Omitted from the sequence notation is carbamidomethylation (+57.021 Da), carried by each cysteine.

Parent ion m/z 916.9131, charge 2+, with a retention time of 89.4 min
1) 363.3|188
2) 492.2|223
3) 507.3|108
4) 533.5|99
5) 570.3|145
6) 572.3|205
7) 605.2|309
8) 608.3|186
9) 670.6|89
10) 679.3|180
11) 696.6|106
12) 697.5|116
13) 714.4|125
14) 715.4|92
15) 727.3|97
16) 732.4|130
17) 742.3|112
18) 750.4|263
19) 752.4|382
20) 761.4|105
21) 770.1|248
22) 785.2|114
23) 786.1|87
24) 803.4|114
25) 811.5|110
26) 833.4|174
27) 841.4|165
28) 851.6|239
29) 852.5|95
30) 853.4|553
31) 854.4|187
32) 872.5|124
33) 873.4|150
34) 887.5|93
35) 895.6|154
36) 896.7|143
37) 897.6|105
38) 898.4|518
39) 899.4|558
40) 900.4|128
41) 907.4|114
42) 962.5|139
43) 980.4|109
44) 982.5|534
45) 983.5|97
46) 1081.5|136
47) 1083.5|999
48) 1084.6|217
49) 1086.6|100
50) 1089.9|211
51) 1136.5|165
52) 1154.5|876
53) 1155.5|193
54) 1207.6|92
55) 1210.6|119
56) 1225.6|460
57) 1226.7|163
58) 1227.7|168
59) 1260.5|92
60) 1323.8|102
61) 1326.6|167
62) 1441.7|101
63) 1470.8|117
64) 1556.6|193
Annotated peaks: y3 363.3, y4 492.2, b4 507.3, y5 605.2, b5 608.3, b6 679.3, b7 750.4, y6 752.4, b8-H2O 833.4, y7 853.4, y7 13C 854.4, b9-H2O 962.5, b9 980.4, y8 982.5, y8 13C 983.5, b10 1081.5, y9 1083.5, y9 13C 1084.6, y10-H2O 1136.5, y10 1154.5, y10 13C 1155.5, y11-H2O 1207.6, b11-H2O 1210.6, y11 1225.6, y11 13C 1226.7, y12 1326.6, y13 1441.7, b13 1470.8, y14 1556.6
Rank 1: YLDDTAATETFLEGMR
Assignment confidence: 0.90
Formula: C79H121N19O29S | Calculated mass: 1831.8298 Da | Protein match: Aminotransferase, class I (MXAN_0531, Q1DEX3) | Position in protein: 308-323 | Taxon: Myxococcus xanthus

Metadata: Sample organism: Myxococcus xanthus DK 1622. Sample conditions: strain: DK1622; material: colony cells from interaction zone; medium: CTT agar (1.5%); pairing: wild type with wild type (non-boundary); genotype: wild type. Proteolysis: trypsin. Note that the data were acquired on LTQ Orbitrap Velos with CID fragmentation. MS2 resolution: low (0.5 m/z tolerance).